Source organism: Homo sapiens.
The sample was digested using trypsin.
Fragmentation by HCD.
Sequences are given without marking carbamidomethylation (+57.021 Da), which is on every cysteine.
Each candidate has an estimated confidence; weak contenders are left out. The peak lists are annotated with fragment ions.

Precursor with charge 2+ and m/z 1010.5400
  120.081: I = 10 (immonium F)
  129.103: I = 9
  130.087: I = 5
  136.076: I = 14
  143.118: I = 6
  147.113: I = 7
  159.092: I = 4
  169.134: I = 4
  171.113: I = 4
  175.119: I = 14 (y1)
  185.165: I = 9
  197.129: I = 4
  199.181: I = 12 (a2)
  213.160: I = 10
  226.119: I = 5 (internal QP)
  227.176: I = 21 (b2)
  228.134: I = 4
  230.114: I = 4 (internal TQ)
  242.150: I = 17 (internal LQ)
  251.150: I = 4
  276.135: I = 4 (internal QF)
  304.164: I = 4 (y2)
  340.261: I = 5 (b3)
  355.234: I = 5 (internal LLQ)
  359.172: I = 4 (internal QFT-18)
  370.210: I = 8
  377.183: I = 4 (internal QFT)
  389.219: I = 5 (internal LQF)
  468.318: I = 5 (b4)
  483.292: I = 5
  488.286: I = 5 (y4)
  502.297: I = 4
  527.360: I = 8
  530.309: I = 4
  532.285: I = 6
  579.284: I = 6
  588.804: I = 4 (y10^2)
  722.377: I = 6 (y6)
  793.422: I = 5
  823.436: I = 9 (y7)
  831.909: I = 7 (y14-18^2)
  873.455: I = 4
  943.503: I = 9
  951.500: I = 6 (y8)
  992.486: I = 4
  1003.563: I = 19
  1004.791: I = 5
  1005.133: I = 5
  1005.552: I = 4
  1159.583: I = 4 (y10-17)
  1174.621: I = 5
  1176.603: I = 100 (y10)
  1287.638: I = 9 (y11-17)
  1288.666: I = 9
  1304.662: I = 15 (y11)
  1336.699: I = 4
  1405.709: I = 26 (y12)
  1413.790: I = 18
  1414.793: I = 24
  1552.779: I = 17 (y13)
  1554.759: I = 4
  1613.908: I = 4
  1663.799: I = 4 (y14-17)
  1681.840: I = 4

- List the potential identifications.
  #1 LLLQFTQPQQTSFALER: high, 90%

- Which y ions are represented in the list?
  y1, y2, y4, y6, y7, y8, y10, y11, y12 and y13.